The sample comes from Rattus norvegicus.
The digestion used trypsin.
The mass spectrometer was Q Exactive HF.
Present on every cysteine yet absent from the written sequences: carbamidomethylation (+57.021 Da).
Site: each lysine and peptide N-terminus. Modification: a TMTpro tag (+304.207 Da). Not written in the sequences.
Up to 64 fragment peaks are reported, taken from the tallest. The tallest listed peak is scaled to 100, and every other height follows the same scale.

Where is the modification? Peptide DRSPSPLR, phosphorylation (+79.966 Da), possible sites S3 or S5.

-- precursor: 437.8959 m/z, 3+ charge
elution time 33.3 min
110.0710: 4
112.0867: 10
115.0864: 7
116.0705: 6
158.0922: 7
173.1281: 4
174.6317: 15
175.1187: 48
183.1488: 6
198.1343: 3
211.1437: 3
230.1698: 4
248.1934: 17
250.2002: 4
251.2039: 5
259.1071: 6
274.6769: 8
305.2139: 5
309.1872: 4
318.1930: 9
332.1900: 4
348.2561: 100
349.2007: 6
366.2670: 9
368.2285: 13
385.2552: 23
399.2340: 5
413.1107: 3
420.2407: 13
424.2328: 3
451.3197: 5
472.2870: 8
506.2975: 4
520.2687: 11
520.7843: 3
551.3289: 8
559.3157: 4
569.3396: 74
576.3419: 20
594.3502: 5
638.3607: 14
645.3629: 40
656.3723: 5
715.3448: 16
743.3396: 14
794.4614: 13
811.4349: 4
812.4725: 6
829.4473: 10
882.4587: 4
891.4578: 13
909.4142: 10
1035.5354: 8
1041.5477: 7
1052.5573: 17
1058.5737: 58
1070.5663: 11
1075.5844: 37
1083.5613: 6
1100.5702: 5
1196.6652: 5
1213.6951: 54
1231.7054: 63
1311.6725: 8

y4 at 472.2870, y5 at 569.3396 and b3 at 743.3396 will fit S3 but will not fit S5. It sits on S3: DRS[Phospho]PSPLR.

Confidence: 0.99
Matched peaks: {"175.1187": "y1", "385.2552": "y3", "472.2870": "y4", "569.3396": "y5", "420.2407": "b1", "576.3419": "b2", "743.3396": "b3", "158.0922": "y1-NH3", "368.2285": "y3-NH3", "551.3289": "y5-H2O", "638.3607": "y6-H3PO4", "794.4614": "y7-H3PO4", "559.3157": "b2-NH3", "645.3629": "b3-H3PO4", "829.4473": "b5-H3PO4", "909.4142": "b5-H2O", "715.3448": "a3", "1311.6725": "precursor", "112.0867": "imm. R-NH3", "305.2139": "intact tag"}